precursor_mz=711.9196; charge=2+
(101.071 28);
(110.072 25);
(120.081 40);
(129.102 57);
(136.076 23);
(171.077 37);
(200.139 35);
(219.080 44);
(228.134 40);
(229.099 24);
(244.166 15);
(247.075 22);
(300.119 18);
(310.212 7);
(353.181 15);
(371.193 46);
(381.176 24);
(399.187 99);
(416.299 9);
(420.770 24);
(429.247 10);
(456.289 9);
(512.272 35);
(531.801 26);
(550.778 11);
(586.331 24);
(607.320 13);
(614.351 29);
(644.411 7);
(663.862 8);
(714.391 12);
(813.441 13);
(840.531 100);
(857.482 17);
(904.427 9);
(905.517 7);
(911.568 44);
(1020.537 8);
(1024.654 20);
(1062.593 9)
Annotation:
416.299  y3
644.411  y5
840.531  y7
420.770  y7(2+)
911.568  y8
456.289  y8(2+)
1024.654  y9
300.119  b3
399.187  b4
512.272  b5
381.176  b4-H2O
171.077  a2
371.193  a4
310.212  internal PVI
101.071  imm(Q)
Rank 1: (pyro)-QSTVLAPVIDLKR
How sure: very high
Elemental formula: C64H111N17O19; Calculated mass: 1421.8242 Da; Matched intensity: 49%; Protein: Splicing factor 45 (Rbm17, Q8JZX4); Location: 47-59; Observed mass: 1421.825 Da; Residues the ladder does not order: Q1-T3, P7-V8, I9-D10, L11-R13

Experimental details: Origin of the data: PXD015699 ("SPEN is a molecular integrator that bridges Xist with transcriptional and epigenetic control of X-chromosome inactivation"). The sample was taken from Mus musculus. Proteolytic enzyme: trypsin. The fragmentation method was HCD, and the measurements were made on Q Exactive HF-X.